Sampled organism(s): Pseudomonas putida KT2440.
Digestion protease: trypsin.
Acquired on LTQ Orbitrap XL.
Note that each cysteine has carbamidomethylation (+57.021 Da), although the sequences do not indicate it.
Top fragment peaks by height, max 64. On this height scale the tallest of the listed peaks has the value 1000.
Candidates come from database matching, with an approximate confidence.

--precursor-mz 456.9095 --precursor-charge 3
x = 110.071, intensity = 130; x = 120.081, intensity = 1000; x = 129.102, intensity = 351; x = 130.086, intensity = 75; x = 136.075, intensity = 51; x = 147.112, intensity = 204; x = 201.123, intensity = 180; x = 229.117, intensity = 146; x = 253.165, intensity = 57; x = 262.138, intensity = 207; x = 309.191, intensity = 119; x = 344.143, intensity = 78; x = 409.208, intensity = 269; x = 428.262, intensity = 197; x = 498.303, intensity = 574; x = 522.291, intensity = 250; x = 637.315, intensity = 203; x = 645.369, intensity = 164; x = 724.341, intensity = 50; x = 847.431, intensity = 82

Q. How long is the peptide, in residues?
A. Its length is 11 residues.

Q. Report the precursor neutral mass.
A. The m/z less the proton mass (1.00728), all multiplied by 3, is 1367.707 Da.

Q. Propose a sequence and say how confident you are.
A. LRLDFSDLFDK (99%)

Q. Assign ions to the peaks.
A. Imm-F = 120.081 | b4 = 498.303 | y1-H2O = 129.102 | y3 = 409.208 | y4 = 522.291 | y2 = 262.138 | y1 = 147.112 | y5 = 637.315 | int. LD-CO = 201.123 | b5 = 645.369 | int. LD = 229.117 | b7 = 847.431 | y1-NH3 = 130.086 | b2-NH3 = 253.165 | y6 = 724.341

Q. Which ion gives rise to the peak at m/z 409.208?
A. The peak at m/z 409.208 is assigned to y3, which represents the last 3 residues (FDK), charge 1+.

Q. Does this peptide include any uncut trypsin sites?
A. 1 (after R2).